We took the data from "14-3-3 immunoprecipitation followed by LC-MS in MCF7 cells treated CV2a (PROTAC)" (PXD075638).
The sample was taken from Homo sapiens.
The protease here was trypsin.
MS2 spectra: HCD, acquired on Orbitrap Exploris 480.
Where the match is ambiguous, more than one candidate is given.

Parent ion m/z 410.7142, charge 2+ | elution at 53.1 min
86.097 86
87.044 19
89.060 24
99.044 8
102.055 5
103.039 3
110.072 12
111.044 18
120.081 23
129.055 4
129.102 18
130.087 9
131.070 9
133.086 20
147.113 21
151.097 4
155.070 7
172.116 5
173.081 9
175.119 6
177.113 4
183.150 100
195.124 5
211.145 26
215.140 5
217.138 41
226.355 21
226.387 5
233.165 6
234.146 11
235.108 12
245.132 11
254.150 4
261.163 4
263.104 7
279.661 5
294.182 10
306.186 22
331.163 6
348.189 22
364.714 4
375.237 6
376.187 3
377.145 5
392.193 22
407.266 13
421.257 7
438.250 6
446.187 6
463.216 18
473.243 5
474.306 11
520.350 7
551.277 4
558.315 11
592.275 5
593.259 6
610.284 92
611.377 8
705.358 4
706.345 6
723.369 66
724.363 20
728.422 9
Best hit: PLFDNSK 99%
Modifications: none; Chemical formula: C37H57N9O12; Monoisotopic mass: 819.4127 Da; Matched intensity: 58%; Bonds covered: 6 of 6; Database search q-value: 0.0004; Protein match: Protein FAM83B (FAM83B, Q5T0W9); Position in protein: 666-672; Precursor neutral mass: 819.414 Da; Peptide ends: one end was not made by the enzyme; Stretches of unproven order: none
Assignments:
m/z 147.11: y1
m/z 234.15: y2
m/z 348.19: y3
m/z 463.22: y4
m/z 610.28: y5
m/z 723.37: y6
m/z 211.15: b2
m/z 473.24: b4
m/z 129.10: y1-18
m/z 130.09: y1-17
m/z 331.16: y3-17
m/z 446.19: y4-17
m/z 592.28: y5-18
m/z 593.26: y5-17
m/z 705.36: y6-18
m/z 706.35: y6-17
m/z 183.15: a2
m/z 233.17: int LF-28
m/z 235.11: int FD-28
m/z 261.16: int LF
m/z 263.10: int FD
m/z 376.19: int LFD
m/z 377.15: int FDN
m/z 86.10: imm. L/I
m/z 120.08: imm. F